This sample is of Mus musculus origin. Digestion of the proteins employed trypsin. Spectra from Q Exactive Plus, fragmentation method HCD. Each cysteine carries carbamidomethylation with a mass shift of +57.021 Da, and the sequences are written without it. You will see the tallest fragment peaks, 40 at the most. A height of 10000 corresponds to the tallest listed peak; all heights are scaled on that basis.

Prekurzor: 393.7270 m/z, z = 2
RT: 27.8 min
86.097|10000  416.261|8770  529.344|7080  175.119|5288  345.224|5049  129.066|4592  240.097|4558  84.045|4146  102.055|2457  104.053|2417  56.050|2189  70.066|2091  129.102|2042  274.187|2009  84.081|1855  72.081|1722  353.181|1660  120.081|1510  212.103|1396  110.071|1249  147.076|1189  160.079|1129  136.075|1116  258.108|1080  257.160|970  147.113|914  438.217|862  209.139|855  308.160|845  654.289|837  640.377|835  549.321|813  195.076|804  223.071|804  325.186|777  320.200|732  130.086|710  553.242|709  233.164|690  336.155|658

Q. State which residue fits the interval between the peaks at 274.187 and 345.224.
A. The gap equals 71.037 and corresponds to alanine (A), which has a residue mass of 71.037.

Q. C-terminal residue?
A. It is arginine (R).

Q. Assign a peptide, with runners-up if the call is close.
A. EQLAAVR 99%

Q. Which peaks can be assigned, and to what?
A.
L/I immonium	86.097
y4	416.261
y5	529.344
y1	175.119
y3	345.224
b2-H2O	240.097
E-H2O immonium	84.045
a1	102.055
y2	274.187
V immonium	72.081
b3-H2O	353.181
b2	258.108
y2-NH3	257.160
y6-NH3	640.377

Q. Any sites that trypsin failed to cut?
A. Missed cleavages: none.

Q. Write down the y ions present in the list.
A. y1, y2, y3, y4 and y5.

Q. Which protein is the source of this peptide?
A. UBX domain-containing protein 1 (Ubxn1, Q922Y1), residues 234 to 240.